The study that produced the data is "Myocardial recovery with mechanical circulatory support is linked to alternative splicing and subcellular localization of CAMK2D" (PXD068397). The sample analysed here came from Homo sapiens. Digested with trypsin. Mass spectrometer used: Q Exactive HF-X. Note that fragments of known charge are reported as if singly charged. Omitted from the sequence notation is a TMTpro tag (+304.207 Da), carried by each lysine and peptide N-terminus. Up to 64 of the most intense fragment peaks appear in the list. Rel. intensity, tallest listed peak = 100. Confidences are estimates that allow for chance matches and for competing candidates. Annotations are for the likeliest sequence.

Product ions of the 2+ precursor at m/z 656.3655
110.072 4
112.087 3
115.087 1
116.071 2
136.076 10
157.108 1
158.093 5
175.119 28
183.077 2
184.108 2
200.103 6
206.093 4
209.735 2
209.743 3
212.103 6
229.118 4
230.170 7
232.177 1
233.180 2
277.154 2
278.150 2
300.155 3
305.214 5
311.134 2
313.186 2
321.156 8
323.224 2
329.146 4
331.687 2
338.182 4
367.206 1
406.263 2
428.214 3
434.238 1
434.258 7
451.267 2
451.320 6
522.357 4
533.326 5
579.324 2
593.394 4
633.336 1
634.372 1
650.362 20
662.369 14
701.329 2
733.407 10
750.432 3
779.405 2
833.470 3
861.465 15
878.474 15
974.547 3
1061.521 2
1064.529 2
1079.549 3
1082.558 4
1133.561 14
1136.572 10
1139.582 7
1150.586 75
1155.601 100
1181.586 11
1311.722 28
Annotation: 175.12 y1, 1311.72 prec, 650.36 y5, 861.47 b5, 878.47 y7, 662.37 b3, 136.08 immonium Y, 733.41 b4, 321.16 y2-NH3, 434.26 b1, 158.09 y1-NH3, 533.33 b2, 305.21 cleaved tag, 338.18 y2, 329.15 internal-EAQ, 112.09 immonium R-NH3, 974.55 b6, 428.21 internal-VEAQ, 833.47 a5, 300.16 internal-VEA, 779.41 y6, 451.27 y3, 311.13 internal-EAQ-H2O, 579.32 y4, 313.19 internal-AQI, 406.26 a1, 157.11 y1-H2O, 434.24 y3-NH3, 634.37 a3, 633.34 y5-NH3
First choice: EVEAQIYR
Confidence in the match: secure, 99%
Calculated monoisotopic mass: 1310.7155 Da
Matched intensity: 41%
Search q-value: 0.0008
Organism: Homo sapiens
Order not fixed by the main ion series: none